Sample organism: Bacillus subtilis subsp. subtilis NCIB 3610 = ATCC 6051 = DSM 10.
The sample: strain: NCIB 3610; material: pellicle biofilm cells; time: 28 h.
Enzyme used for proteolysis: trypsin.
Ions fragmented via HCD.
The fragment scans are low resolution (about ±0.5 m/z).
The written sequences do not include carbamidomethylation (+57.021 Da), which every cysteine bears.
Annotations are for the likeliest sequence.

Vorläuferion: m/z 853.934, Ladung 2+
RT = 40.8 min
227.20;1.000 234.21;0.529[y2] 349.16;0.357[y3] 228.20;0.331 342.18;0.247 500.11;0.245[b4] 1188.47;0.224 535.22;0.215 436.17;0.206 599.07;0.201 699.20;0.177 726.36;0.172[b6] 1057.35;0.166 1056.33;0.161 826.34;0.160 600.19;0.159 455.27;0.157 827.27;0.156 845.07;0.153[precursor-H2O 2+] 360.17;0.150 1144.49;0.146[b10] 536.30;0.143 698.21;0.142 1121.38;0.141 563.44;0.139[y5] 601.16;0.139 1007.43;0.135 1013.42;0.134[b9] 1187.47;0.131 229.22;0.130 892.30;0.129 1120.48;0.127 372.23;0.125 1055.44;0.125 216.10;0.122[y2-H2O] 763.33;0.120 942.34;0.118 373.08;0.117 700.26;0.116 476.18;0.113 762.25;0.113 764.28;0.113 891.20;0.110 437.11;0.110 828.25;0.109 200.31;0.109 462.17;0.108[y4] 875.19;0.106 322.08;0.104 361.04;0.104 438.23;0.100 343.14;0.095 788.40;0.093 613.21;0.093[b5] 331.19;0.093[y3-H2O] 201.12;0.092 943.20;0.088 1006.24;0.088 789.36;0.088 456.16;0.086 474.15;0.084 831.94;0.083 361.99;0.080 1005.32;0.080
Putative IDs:
- ERVDLLEGTMTIDSK: very strong, 98%
Modified residues: none
Elemental formula: C71H123N19O27S
Calculated mass: 1705.8557 Da
Protein: Signal transduction histidine-protein kinase/phosphatase DegS (degS, P13799)
Observed mass: 1705.853 Da
Order not shown by the fragments: E1-D4, E7-T9, S14-K15